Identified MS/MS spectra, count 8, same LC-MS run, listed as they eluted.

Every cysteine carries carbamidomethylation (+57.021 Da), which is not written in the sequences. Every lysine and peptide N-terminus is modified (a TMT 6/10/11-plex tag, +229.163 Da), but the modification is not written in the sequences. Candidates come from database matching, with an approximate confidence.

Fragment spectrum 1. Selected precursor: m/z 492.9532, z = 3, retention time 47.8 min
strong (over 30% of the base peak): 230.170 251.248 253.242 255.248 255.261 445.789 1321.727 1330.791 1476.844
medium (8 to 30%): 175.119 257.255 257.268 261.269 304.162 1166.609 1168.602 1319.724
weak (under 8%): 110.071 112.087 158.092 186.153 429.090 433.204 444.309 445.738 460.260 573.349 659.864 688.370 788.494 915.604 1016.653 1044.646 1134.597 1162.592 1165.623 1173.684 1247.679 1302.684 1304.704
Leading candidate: LSQKEEER, very likely
Formula: C57[13C]8H111N15[15N]2O21 | Neutral mass: 1475.838 Da
Ions assigned: 175.119 = y1 +R | 304.162 = y2 +E | 433.204 = y3 +E | 460.260 = y5²⁺ +KE | 1134.597 = y7 +SQ | 915.604 = b4 | 1044.646 = b5 +E | 1173.684 = b6 +E | 158.092 = y1-NH3 | 1016.653 = a5 | 1476.844 = precursor | 112.087 = R-NH3 immonium | 230.170 = tag ion

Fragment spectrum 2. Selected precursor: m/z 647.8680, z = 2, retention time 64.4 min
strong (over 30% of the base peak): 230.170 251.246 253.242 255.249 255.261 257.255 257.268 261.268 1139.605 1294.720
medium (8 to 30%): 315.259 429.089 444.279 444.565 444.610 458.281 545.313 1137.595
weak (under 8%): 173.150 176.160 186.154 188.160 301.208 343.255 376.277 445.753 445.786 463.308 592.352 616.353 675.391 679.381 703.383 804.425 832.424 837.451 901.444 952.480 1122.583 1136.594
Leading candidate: IDSASESK, very likely
Formula: C49[13C]8H97N11[15N]2O20 | Neutral mass: 1293.721 Da
Ions assigned: 376.277 = y1 +K | 463.308 = y2 +S | 592.352 = y3 +E | 679.381 = y4 +S | 837.451 = y6 +SA | 952.480 = y7 +D | 343.255 = b1 +I | 458.281 = b2 +D | 545.313 = b3 +S | 616.353 = b4 +A | 703.383 = b5 +S | 832.424 = b6 +E | 901.444 = b7-H2O | 315.259 = a1 | 675.391 = a5 | 804.425 = a6 | 1294.720 = precursor | 230.170 = tag ion

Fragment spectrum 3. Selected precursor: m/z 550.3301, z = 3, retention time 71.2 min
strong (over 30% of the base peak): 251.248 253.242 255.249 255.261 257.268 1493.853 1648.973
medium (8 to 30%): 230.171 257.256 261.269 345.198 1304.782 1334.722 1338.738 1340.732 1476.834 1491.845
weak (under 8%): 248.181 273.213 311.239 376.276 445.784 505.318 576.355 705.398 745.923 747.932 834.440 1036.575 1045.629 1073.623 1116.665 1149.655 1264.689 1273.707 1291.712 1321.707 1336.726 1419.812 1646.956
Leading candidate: DIKEEAEK, very likely
Formula: C64[13C]12H128N13[15N]3O23 | Neutral mass: 1647.968 Da
Ions assigned: 376.276 = y1 +K | 505.318 = y2 +E | 576.355 = y3 +A | 705.398 = y4 +E | 834.440 = y5 +E | 1304.782 = y7 +IK | 345.198 = b1 +D | 1073.623 = b5 | 1273.707 = b7 +AE | 1045.629 = a5 | 1648.973 = precursor | 230.171 = tag ion

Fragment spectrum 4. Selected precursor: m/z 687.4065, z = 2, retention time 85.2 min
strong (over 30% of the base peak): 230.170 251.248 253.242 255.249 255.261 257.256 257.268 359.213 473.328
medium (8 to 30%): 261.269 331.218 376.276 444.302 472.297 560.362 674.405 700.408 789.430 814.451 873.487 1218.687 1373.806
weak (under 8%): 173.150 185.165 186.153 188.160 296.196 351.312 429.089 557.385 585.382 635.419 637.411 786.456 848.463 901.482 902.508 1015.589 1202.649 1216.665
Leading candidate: ELIDNSPK, near certain
Formula: C55[13C]8H106N12[15N]2O19 | Neutral mass: 1372.798 Da
Ions assigned: 376.276 = y1 +K | 473.328 = y2 +P | 560.362 = y3 +S | 674.405 = y4 +N | 789.430 = y5 +D | 902.508 = y6 +I | 1015.589 = y7 +L | 359.213 = b1 +E | 472.297 = b2 +L | 585.382 = b3 +I | 700.408 = b4 +D | 814.451 = b5 +N | 901.482 = b6 +S | 331.218 = a1 | 444.302 = a2 | 557.385 = a3 | 786.456 = a5 | 873.487 = a6 | 1373.806 = precursor | 230.170 = tag ion

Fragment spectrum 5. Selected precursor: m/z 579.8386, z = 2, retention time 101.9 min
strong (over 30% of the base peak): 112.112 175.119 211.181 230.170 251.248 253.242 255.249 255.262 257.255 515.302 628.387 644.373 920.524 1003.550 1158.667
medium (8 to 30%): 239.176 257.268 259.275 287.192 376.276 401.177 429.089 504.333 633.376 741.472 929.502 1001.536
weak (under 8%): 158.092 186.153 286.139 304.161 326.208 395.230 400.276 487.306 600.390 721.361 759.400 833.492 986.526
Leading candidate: GLDLINER, near certain
Formula: C47[13C]4H88N13[15N]O16 | Neutral mass: 1157.663 Da
Ions assigned: 175.119 = y1 +R | 304.161 = y2 +E | 644.373 = y5 +LIN | 759.400 = y6 +D | 287.192 = b1 +G | 400.276 = b2 +L | 515.302 = b3 +D | 628.387 = b4 +L | 741.472 = b5 +I | 158.092 = y1-NH3 | 401.177 = y3-NH3 | 487.306 = a3 | 600.390 = a4 | 1158.667 = precursor | 230.170 = tag ion

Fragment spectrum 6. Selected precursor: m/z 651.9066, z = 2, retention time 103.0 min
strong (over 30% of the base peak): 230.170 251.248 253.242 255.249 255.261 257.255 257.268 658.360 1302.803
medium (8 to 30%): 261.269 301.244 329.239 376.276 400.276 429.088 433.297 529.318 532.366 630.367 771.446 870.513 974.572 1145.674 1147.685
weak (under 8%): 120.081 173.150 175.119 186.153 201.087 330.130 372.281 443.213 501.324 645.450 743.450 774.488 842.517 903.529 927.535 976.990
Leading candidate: VAEELVGK, near certain
Formula: C53[13C]8H105N11[15N]2O17 | Neutral mass: 1301.799 Da
Ions assigned: 376.276 = y1 +K | 433.297 = y2 +G | 532.366 = y3 +V | 645.450 = y4 +L | 774.488 = y5 +E | 903.529 = y6 +E | 974.572 = y7 +A | 329.239 = b1 +V | 400.276 = b2 +A | 529.318 = b3 +E | 658.360 = b4 +E | 771.446 = b5 +L | 870.513 = b6 +V | 927.535 = b7 +G | 301.244 = a1 | 372.281 = a2 | 501.324 = a3 | 630.367 = a4 | 743.450 = a5 | 842.517 = a6 | 1302.803 = precursor | 330.130 = int AEE | 443.213 = int AEEL | 230.170 = tag ion

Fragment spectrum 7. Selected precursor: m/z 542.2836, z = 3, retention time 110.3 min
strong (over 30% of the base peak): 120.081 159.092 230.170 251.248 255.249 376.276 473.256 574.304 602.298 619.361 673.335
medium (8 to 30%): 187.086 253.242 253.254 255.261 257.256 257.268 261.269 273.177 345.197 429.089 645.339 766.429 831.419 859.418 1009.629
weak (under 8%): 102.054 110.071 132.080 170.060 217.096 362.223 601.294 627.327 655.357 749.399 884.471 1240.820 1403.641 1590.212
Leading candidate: DQEAWFNEK, near certain
Formula: C68[13C]8H111N15[15N]2O22 | Neutral mass: 1623.829 Da
Ions assigned: 376.276 = y1 +K | 619.361 = y3 +NE | 766.429 = y4 +F | 345.197 = b1 +D | 473.256 = b2 +Q | 602.298 = b3 +E | 673.335 = b4 +A | 859.418 = b5 +W | 749.399 = y4-NH3 | 574.304 = a3 | 645.339 = a4 | 831.419 = a5 | 102.054 = E immonium | 120.081 = F immonium | 159.092 = W immonium | 230.170 = tag ion

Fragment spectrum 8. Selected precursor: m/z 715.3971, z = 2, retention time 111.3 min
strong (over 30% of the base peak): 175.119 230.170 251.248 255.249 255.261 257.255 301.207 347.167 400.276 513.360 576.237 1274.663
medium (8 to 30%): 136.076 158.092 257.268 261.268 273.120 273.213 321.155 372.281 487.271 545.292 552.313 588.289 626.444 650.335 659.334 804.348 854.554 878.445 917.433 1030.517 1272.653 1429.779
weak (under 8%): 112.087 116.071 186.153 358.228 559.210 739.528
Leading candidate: AVLILDNDGDR, near certain
Formula: C58[13C]4H105N16[15N]O21 | Neutral mass: 1428.780 Da
Ions assigned: 175.119 = y1 +R | 347.167 = y3 +GD | 576.237 = y5 +ND | 804.348 = y7 +LD | 917.433 = y8 +I | 1030.517 = y9 +L | 301.207 = b1 +A | 400.276 = b2 +V | 513.360 = b3 +L | 626.444 = b4 +I | 739.528 = b5 +L | 854.554 = b6 +D | 158.092 = y1-NH3 | 273.120 = y2-NH3 | 559.210 = y5-NH3 | 273.213 = a1 | 372.281 = a2 | 1429.779 = precursor | 112.087 = R-NH3 immonium | 230.170 = tag ion

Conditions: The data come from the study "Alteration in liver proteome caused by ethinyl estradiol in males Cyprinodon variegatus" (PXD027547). Material from Cyprinodon variegatus was analysed. Sample details: run type: fraction series; material: liver; sex: male; TMT mix: 5 ethinyl estradiol 100 ng/L pools and 5 solvent control (DMSO) pools; time: 7 days exposure. The protease here was trypsin. Measurements were performed with LTQ Orbitrap Elite as the instrument.